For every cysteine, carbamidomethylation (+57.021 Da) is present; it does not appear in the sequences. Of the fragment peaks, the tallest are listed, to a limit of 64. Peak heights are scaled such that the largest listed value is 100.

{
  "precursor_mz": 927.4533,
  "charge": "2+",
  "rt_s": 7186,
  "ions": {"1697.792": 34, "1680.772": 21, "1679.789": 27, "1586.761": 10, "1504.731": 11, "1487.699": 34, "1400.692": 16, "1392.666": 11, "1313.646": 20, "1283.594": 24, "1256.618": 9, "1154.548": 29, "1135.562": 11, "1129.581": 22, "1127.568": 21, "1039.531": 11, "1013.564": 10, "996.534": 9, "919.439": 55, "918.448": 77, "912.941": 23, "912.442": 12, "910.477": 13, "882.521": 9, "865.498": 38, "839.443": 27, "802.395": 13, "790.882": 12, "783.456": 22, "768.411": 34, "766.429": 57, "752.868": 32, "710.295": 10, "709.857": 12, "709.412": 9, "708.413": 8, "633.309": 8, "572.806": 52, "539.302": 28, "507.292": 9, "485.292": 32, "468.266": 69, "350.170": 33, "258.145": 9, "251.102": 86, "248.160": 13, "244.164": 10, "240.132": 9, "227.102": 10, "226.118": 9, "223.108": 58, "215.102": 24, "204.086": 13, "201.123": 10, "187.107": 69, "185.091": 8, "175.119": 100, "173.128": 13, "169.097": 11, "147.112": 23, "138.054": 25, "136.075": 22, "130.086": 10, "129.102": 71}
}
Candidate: SYVSSGEMMVGGLAPGRR (prob. 90%)
Mods: none; Error: -0.2 ppm; Explained intensity: 61%
Assigned peaks: 136.075 is immonium Y, 169.097 is int AP, 175.119 is y1, 187.107 is int VS, 223.108 is a2, 226.118 is int APG, 251.102 is b2, 350.170 is b3, 468.266 is y4-NH3, 485.292 is y4, 507.292 is y10^2, 539.302 is y5-NH3, 572.806 is y11^2, 709.412 is y7-NH3, 710.295 is b7, 752.868 is y15^2, 766.429 is y8-NH3, 783.456 is y8, 802.395 is y16^2, 865.498 is y9-NH3, 882.521 is y9, 918.448 is prec-H2O^2, 996.534 is y10-NH3, 1013.564 is y10, 1127.568 is y11-NH3, 1256.618 is y12-NH3, 1313.646 is y13-NH3, 1487.699 is y15-NH3, 1504.731 is y15, 1586.761 is y16-NH3, 1679.789 is b17

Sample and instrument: Organisms in this study: Macaca mulatta and Rattus norvegicus. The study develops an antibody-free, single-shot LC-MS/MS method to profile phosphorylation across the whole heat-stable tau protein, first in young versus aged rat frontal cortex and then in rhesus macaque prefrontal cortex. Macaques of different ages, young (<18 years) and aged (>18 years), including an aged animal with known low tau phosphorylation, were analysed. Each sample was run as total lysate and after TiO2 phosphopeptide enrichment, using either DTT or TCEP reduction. Sample details: material: dorsolateral prefrontal cortex; time: 28.6 years of age; age group: aged; extract: heat-stable fraction, total lysate (unenriched). Proteins were cut into peptides with trypsin. The spectra were recorded on Q Exactive.